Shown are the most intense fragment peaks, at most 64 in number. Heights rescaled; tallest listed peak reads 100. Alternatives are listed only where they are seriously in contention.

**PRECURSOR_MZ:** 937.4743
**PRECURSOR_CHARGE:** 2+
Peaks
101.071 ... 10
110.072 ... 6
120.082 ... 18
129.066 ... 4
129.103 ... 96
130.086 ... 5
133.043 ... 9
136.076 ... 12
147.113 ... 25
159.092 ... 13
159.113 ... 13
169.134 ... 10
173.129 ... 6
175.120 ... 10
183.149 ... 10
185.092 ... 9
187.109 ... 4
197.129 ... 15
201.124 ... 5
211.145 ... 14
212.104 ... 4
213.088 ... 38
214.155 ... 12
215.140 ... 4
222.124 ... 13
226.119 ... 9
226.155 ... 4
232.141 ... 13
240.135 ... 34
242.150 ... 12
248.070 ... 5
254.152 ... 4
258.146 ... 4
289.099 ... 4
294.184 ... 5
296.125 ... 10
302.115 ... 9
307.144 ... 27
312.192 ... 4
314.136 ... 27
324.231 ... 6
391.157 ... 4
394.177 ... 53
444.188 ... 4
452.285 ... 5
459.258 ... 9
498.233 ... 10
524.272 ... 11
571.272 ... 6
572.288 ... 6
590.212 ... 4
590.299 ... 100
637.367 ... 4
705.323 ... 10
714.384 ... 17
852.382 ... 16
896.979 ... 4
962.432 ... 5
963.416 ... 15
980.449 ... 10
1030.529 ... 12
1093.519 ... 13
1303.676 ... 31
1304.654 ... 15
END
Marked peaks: 147.113 (y(1)), 307.144 (y(2)), 394.177 (y(3)), 590.299 (y(5)), 705.323 (y(6)), 852.382 (y(7)), 980.449 (y(8)), 1093.519 (y(9)), 1303.676 (y(11)), 258.146 (b(2)), 571.272 (b(5)), 129.103 (y(1)-H2O), 130.086 (y(1)-NH3), 572.288 (y(5)-H2O), 962.432 (y(8)-H2O), 963.416 (y(8)-NH3), 240.135 (b(2)-H2O), 159.113 (int(VS-CO)), 169.134 (int(PV-CO)), 183.149 (int(PL-CO)), 185.092 (int(PD-CO)), 187.109 (int(VS)), 197.129 (int(PV)), 211.145 (int(PL)), 213.088 (int(PD)), 214.155 (int(LQ-CO)), 226.155 (int(KP)), 242.150 (int(LQ)), 248.070 (int(SC[Carbamidomethyl])), 294.184 (int(TPL-H2O)), 296.125 (int(PDT-H2O)), 312.192 (int(TPL)), 314.136 (int(PDT)), 324.231 (int(PLL)), 452.285 (int(PLLQ)), 524.272 (int(PDTPL)), 714.384 (int(PLLQFD)), 101.071 (immonium Q), 120.082 (immonium F), 133.043 (immonium C(cam))
Candidate: EKPDTPLLQFDPVSC[Carbamidomethyl]K [secure]
Elemental formula: C83H132N20O27S
Mass error: +2.6 ppm
Share of listed intensity explained: 80%
Bond coverage: 10 of 15
Organism: Neurospora crassa
Observed mass: 1872.934 Da
Order taken from the database: E1-K2, P3-T5, P6-L7, P12-V13

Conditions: Species sampled: Neurospora crassa. Sample details: strain: FGSC 2489; genotype: wild type; medium: Vogel's salts, pre-grown on 2% sucrose; treatment: cellobiose; dose: 0.5%; time: 2 minute. Peptides were generated by digestion with trypsin. Instrument: Q Exactive.